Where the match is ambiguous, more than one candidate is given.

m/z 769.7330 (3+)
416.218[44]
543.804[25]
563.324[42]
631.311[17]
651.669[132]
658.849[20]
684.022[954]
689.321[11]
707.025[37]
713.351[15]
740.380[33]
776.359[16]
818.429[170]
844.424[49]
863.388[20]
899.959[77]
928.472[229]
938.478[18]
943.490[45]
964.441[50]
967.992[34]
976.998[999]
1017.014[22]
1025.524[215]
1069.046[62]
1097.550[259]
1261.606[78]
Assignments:
  543.80 y10²⁺
  658.85 y12²⁺
  684.02 y19³⁺
  740.38 y13²⁺
  818.43 y15²⁺
  899.96 y16²⁺
  928.47 y17²⁺
  967.99 y18-H2O²⁺
  977.00 y18²⁺
  1017.01 y19-NH3²⁺
  1025.52 y19²⁺
  1069.05 y20²⁺
  1097.55 y21²⁺
Best hit: IGSPPGYVGYTEGGQLTEAVRR
Estimated probability: 90%
PTMs: none
Precursor error: +5.1 ppm
Matched intensity: 84%
Neutral mass: 2306.177 Da
Specificity: one end was not made by the enzyme

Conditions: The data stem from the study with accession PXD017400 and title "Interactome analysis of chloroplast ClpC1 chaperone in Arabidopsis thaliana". The material is from Arabidopsis thaliana. Digestion enzyme: trypsin. The data come from Q Exactive.